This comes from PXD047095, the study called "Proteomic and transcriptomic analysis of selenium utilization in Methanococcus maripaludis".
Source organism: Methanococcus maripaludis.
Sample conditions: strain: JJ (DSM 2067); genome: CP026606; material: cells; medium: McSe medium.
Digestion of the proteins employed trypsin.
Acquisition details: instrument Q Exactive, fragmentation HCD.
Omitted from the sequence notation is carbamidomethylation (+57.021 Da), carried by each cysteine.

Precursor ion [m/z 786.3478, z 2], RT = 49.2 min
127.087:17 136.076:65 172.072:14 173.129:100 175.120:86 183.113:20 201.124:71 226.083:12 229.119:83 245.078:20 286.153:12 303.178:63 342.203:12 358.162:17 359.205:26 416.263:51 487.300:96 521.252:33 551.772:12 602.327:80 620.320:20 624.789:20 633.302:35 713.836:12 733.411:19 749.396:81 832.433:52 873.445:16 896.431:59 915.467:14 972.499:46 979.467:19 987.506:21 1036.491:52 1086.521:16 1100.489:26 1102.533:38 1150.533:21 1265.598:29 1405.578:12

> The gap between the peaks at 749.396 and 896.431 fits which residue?
The step is 147.035; methionine (M) with oxidation has residue mass 147.035 and matches it.

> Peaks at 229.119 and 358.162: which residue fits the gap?
The step is 129.043; glutamate (E) has residue mass 129.043 and matches it.

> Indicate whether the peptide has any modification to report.
Yes, list oxidation on M6 and oxidation on M7.

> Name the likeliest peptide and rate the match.
#1 LDENGM[+15.9949]M[+15.9949]FDALQR [99%]

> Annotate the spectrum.
175.12 -> y1, 303.18 -> y2, 416.26 -> y3, 487.30 -> y4, 602.33 -> y5, 749.40 -> y6, 896.43 -> y7, 1100.49 -> y9, 229.12 -> b2, 358.16 -> b3, 286.15 -> y2-17, 832.43 -> y7-64, 979.47 -> y8-64, 1036.49 -> y9-64, 1150.53 -> y10-64, 201.12 -> a2, 172.07 -> internal NG, 245.08 -> internal DE

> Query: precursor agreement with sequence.
The calculated m/z equals 786.3451; accordingly, the error equals +3.5 ppm.

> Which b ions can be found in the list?
b2 and b3.

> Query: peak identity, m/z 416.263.
That peak, m/z 416.263, is y3: the last 3 residues (LQR), charge 1+.